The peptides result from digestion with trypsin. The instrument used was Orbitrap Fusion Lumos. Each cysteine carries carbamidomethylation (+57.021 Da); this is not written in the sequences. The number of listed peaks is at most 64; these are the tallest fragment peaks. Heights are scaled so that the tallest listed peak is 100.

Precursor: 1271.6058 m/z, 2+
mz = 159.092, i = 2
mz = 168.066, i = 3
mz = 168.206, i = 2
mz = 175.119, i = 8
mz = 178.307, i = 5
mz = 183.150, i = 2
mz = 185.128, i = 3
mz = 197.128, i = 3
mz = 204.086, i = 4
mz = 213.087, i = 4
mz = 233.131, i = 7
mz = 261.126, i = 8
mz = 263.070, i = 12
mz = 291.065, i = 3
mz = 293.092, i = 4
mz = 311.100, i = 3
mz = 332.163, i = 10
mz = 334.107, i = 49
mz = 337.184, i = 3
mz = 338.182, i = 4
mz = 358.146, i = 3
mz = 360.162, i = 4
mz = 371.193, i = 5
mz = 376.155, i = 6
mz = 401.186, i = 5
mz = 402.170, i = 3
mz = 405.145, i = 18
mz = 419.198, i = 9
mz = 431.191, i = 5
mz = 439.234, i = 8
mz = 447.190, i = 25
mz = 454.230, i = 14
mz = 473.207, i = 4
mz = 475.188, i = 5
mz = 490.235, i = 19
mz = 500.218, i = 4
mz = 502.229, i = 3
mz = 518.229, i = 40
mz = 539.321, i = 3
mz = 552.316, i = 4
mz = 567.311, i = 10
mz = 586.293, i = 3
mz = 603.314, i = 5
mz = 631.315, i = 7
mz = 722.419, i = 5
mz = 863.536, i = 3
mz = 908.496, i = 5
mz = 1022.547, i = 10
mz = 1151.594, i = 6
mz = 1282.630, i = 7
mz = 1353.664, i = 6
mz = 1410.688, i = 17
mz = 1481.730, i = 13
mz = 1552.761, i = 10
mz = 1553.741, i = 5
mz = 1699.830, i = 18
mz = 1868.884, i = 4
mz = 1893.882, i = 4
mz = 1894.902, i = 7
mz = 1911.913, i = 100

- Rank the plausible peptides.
  ADM(+15.99)IAIPDFAAGAMENWGLITYR (confident)

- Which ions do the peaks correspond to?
  159.09,immonium W
175.12,y1
185.13,int IA
213.09,int PD
233.13,int M(+15.99)I-CO
261.13,int M(+15.99)I
263.07,int DM(+15.99)
332.16,int M(+15.99)IA
334.11,b3
338.18,y2
376.16,int DM(+15.99)I
419.20,a4
431.19,int PDFA
439.23,y3
447.19,b4
454.23,b5-CH4SO
490.24,a5
500.22,b5-H2O
502.23,int PDFAA
518.23,b5
552.32,y4
567.31,b6-CH4SO
603.31,a6
631.32,b6
722.42,y6
908.50,y7
1022.55,y8
1151.59,y9
1282.63,y10
1353.66,y11
1410.69,y12
1481.73,y13
1552.76,y14
1699.83,y15
1893.88,y17-H2O
1894.90,y17-NH3
1911.91,y17

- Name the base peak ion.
  The peak at m/z 1911.913 belongs to y17, i.e. the last 17 residues (PDFAAGAMENWGLITYR), charge 1+.

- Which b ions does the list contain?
  b3, b4, b5 and b6.

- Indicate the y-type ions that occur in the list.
  y1, y2, y3, y4, y6, y7, y8, y9, y10, y11, y12, y13, y14, y15 and y17.

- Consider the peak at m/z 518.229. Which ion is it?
  Assignment for m/z 518.229: b5, i.e. the first 5 residues (ADMIA), charge 1+.